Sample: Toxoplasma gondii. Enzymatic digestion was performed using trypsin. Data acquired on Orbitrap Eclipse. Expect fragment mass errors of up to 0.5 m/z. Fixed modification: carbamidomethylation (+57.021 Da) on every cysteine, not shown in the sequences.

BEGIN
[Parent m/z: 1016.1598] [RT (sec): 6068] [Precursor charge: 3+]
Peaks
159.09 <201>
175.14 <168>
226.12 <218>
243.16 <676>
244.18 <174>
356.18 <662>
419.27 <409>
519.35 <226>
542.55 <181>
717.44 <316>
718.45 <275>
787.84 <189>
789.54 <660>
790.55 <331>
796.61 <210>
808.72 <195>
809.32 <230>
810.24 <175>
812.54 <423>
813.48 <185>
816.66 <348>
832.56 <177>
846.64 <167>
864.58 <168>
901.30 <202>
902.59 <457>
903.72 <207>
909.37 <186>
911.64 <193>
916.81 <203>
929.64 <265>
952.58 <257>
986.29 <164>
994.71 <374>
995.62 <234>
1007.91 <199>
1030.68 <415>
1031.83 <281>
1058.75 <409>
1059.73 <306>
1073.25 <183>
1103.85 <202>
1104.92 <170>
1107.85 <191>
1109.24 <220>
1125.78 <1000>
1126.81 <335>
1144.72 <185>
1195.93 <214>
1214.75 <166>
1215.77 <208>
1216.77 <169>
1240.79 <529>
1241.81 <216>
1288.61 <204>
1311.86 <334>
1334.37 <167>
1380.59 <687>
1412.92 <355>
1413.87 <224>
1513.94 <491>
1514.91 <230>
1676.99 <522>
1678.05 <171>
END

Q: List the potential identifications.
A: SAEPSADGDTRQETEEEAIQLASLVFPR
Match confidence: near certain

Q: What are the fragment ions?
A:
159.09  b2
175.14  y1
419.27  y3
718.45  y6
787.84  b15++
789.54  y7
790.55  y7 isotope
902.59  y8
903.72  y8 isotope
916.81  b17++ or y16++
952.58  b18++
1030.68  y9
1031.83  y9 isotope
1058.75  y18++
1073.25  b20++
1109.24  y19++
1214.75  y11
1288.61  y23++
1380.59  y25++

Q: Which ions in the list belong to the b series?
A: b2, b15, b18 and b20.

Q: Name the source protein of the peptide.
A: Protein phosphatase 2C domain-containing protein (TGME49_218590, S8FZM1), residues 434 to 461.

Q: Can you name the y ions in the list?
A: y1, y3, y6, y7, y8, y9, y11, y18, y19, y23 and y25.

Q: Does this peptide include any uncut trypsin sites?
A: After R11; 1 in total.